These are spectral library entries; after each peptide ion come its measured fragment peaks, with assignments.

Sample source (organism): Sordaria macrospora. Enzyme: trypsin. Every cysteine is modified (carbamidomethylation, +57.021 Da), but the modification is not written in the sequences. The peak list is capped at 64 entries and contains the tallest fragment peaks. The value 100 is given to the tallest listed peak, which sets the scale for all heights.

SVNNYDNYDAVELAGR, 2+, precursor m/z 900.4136
136.076:24% Y immonium | 159.112:47% a2 | 175.118:11% y1
184.071:12% | 187.108:26% b2 | 201.098:4% int. NN-CO
212.066:11% | 229.093:38% int. NN | 232.140:44% y2
250.117:3% int. NY-CO | 278.113:5% int. NY | 301.151:14% b3
303.177:51% y3 | 356.154:4% | 370.171:11%
375.128:4% | 392.155:13% int. NNY | 393.149:4%
398.167:11% b4-NH3 | 415.193:17% b4 | 416.260:49% y4
461.172:4% | 490.155:5% | 507.179:10% int. NNYD
516.209:4% | 527.289:3% y5-H2O | 530.199:10%
533.231:6% | 544.206:3% | 545.302:66% y5
561.227:4% b5-NH3 | 578.254:17% b5 | 627.323:4%
644.369:31% y6 | 715.408:69% y7 | 753.874:5%
785.291:3% | 830.437:85% y8 | 919.479:4%
936.324:3% | 953.363:4% b8-NH3 | 954.339:3%
993.501:54% y9 | 1034.511:5% | 1069.556:15%
1091.501:4% | 1107.540:56% y10 | 1181.572:5%
1205.541:15% y11-NH3 | 1222.567:100% y11 | 1233.551:4%
1253.642:17% | 1309.629:4% | 1385.621:17% y12
1386.637:62% | 1437.714:10% | 1438.657:5%
1483.625:4% | 1499.664:3% y13 | 1500.671:33%
1597.686:6% | 1614.690:16% | 1646.644:3%
1724.723:4%
ID confidence: high, 99%

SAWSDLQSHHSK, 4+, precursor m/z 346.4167
99.056:2% | 101.071:11% Q immonium | 110.071:38% H immonium
126.435:2% | 126.454:3% | 129.102:24% y1-H2O
130.065:34% | 130.086:10% y1-NH3 | 131.118:4%
132.080:17% | 147.113:11% y1 | 157.061:3%
159.077:30% b2 | 159.091:100% W immonium | 170.060:32%
172.075:3% | 175.070:3% int. SD-CO | 187.086:14%
198.124:3% | 201.123:11% | 203.065:3% int. SD
216.134:6% y2-H2O | 225.098:25% int. SH | 230.129:7% int. AW-CO
234.144:25% y2 | 242.149:3% int. LQ | 243.108:4%
254.634:2% y4 2+ | 258.125:3% int. AW | 261.155:75%
274.118:4% int. WS | 298.149:8% y5 2+ | 300.135:2%
314.135:3% | 335.657:4% | 336.130:9%
344.146:3% int. SHH-H2O | 353.185:11% | 353.667:16% y6-NH3 2+
354.107:8% | 362.158:10% int. SHH | 371.133:11% int. WSD-H2O
371.204:28% y3 | 372.119:8% | 389.147:13% int. WSD
414.177:6% b4-H2O | 418.721:3% y7 2+ | 432.187:4% b4
445.192:12% | 467.191:3% | 473.188:8%
508.262:5% y4 | 513.173:3% | 529.203:7% b5-H2O
547.214:5% b5 | 549.241:11% | 560.224:4%
577.277:4% y5-H2O | 578.229:7% | 595.295:25% y5
705.345:3% y6-H2O | 706.325:9% y6-NH3 | 723.352:4% y6
892.117:3%
ID confidence: high, 99%

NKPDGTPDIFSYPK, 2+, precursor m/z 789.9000
120.081:4% F immonium | 129.102:68% y1-H2O | 136.076:8% Y immonium
147.113:5% y1 | 184.108:18% | 187.144:4%
197.360:3% | 198.124:14% | 209.092:49%
213.087:6% | 215.139:2% | 223.107:3%
225.135:9% b2-H2O | 226.118:42% b2-NH3 | 226.155:3% y2-H2O
243.145:15% b2 | 244.166:25% y2 | 251.102:2%
254.149:1% | 270.108:1% int. PDG | 326.171:2% int. PDI
353.145:5% | 371.156:6% int. PDGT | 407.229:2% y3
455.224:2% b4 | 473.238:2% int. PDIF | 494.258:5% y4
583.234:1% int. PDGTPD | 613.296:3% b6 | 641.326:6% y5
660.318:2% y12-NH3 2+ | 669.321:8% | 678.304:3%
696.321:2% | 705.326:2% | 723.327:2%
724.351:2% y13-NH3 2+ | 733.362:5% | 738.361:2%
750.355:2% | 754.408:8% y6 | 825.375:2% b8
913.406:2% | 965.506:1% | 966.490:15% y8
967.493:15% y8 isotope | 1036.542:2% | 1058.456:2%
1066.618:5% | 1068.507:1% b10-NH3 | 1075.461:1%
1076.469:7% | 1093.471:2% | 1094.481:4%
1124.555:6% y10 | 1125.569:14% | 1154.540:1% b11-H2O
1239.589:2% y11 | 1240.588:9% | 1318.592:4% b12-NH3
1319.609:10% y12-NH3 | 1336.648:20% y12 | 1337.644:100%
1561.761:4%
ID confidence: fairly high, 90%

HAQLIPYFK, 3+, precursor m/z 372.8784
84.081:5% K-NH3 immonium | 86.097:100% L/I immonium | 91.058:12%
93.054:2% | 110.072:14% H immonium | 120.081:5% F immonium
129.102:10% y1-H2O | 130.086:4% y1-NH3 | 136.075:3% Y immonium
147.112:11% y1 | 180.102:2% | 198.474:2%
199.181:1% | 200.103:1% int. AQ | 209.103:16% b2
233.128:18% int. PY-CO | 261.123:22% int. PY | 268.170:3%
276.170:5% y2-H2O | 277.651:6% y4 2+ | 283.144:3%
285.009:5% | 287.006:16% | 294.180:28% y2
305.017:4% | 319.151:28% b3-H2O | 320.134:2% b3-NH3
337.161:32% b3 | 354.880:1% | 355.072:4%
357.068:33% | 361.209:3% | 375.080:5%
390.894:1% | 408.192:6% int. PYF | 422.250:10% a4
426.205:1% | 432.235:1% b4-H2O | 450.245:52% b4
457.245:9% y3 | 554.297:36% y4 | 903.350:3%
ID confidence: high, 99%

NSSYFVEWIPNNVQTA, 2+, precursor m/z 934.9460
136.076:28% Y immonium | 159.092:7% W immonium | 185.092:8%
191.103:15% y2 | 202.082:18% b2 | 212.103:16% int. PN
213.087:6% | 229.118:6% int. VE | 238.119:6%
253.094:6% | 256.128:16% | 271.104:17% b3-H2O
283.143:7% | 301.151:18% y3-H2O | 319.161:9% y3
326.146:52% int. PNN | 341.218:14% | 369.214:19%
376.187:6% int. FVE | 397.219:23% | 408.186:11%
415.196:6% int. VEW | 425.214:71% int. PNNV | 434.165:15% b4-H2O
442.238:7% | 535.262:6% | 536.249:14%
538.296:10% | 553.274:36% int. PNNVQ | 579.296:8%
581.236:6% b5-H2O | 582.226:9% b5-NH3 | 599.248:12% b5
608.272:6% | 636.308:10% | 637.299:13%
654.323:14% int. PNNVQT | 663.285:6% | 680.296:8% b6-H2O
698.315:9% b6 | 709.324:6% | 725.357:21% y7-H2O
726.356:41% | 743.367:100% y7 | 810.339:7% b7-NH3
825.423:7% | 827.351:9% b7 | 844.351:12%
856.445:26% y8 | 882.456:15% | 883.472:11%
979.404:8% | 983.496:8% | 996.420:11% b8-NH3
1013.425:15% b8 | 1070.532:19% | 1126.521:10% b9
1199.576:19% | 1212.557:13% | 1298.648:9%
1299.631:8% | 1375.615:12% | 1376.635:10%
1869.902:23%
ID confidence: high, 99%